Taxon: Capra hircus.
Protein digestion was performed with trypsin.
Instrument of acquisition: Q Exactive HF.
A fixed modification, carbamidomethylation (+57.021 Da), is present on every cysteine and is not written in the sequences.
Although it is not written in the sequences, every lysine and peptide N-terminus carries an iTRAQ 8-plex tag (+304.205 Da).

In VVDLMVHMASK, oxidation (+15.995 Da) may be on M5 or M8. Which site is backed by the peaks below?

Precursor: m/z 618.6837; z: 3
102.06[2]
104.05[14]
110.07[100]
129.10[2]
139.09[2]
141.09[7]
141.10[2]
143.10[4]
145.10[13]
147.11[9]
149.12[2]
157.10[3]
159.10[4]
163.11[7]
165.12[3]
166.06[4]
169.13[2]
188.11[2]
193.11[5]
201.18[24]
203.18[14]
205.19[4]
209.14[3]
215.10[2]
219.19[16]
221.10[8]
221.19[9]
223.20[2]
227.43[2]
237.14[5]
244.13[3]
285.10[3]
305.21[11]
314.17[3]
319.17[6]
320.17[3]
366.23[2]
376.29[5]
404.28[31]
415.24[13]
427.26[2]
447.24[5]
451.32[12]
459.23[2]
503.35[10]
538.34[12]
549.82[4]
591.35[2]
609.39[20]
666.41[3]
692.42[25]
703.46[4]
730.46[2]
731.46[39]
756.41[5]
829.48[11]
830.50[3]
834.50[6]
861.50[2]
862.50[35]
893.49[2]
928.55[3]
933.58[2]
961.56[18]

The site that agrees with y5(2+) at 447.24, b5 at 862.50 and b6 at 961.56 is M8 and not M5. Result: site M8, VVDLMVHM(+15.99)ASK.

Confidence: 99%
Peaks accounted for: 110.07 [imm. H] | 731.46 [b4] | 862.50 [b5] | 404.28 [b1] | 692.42 [y4-CH4SO] | 609.39 [y3] | 961.56 [b6] | 104.05 [imm. M] | 415.24 [y5-CH4SO(2+)] | 451.32 [y1] | 538.34 [y2] | 305.21 [tag ion] | 829.48 [y5-CH4SO] | 503.35 [b2] | 834.50 [a5] | 447.24 [y5(2+)] | 756.41 [y4] | 376.29 [a1] | 237.14 [internal VH] | 703.46 [a4] | 549.82 [b7(2+)] | 209.14 [internal VH-CO] | 928.55 [y6-CH4SO] | 215.10 [internal VD] | 893.49 [y5]